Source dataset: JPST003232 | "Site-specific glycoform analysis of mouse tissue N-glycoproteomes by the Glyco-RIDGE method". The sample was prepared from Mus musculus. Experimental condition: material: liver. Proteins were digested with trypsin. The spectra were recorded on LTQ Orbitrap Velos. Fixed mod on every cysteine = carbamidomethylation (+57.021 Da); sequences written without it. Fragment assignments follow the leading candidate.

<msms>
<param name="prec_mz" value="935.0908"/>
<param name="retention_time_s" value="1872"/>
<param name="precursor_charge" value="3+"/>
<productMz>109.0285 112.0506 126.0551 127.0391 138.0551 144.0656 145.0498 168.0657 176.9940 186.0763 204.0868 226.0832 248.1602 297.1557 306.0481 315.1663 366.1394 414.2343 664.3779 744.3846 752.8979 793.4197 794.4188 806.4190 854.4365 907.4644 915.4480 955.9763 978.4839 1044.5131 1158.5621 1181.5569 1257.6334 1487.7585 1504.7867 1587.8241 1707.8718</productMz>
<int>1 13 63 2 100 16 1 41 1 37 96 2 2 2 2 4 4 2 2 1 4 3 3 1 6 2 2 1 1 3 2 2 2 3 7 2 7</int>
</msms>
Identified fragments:
y(2) +TK 248.1602
y(9) 978.4839
b(3) +VSQ 315.1663
b(4) +V 414.2343
b(6) +LH 664.3779
b(7) +E 793.4197
b(9) +GG 907.4644
b(10) +H 1044.5131
b(11) +N 1158.5621
b(12) +V 1257.6334
b(3)-18 297.1557
oxonium HexNAc fragment 138.0551
oxonium HexNAc fragment 144.0656
oxonium HexNAc-2H2O 168.0657
oxonium HexNAc-H2O 186.0763
oxonium HexNAc 204.0868
oxonium HexHexNAc 366.1394
Y0^2 752.8979
Y1^2 854.4365
Y2^2 955.9763
Y0 1504.7867
Y1 1707.8718
Possible peptides:
* VSQVLHEGGHN(HexNAc4Hex3)VTK 0.90
PTMs: an N-glycan of composition HexNAc4Hex3 on N11
Molecular formula: C114H187N25O56
Mass error: -1.7 ppm
Backbone bonds with an ion: 9 of 13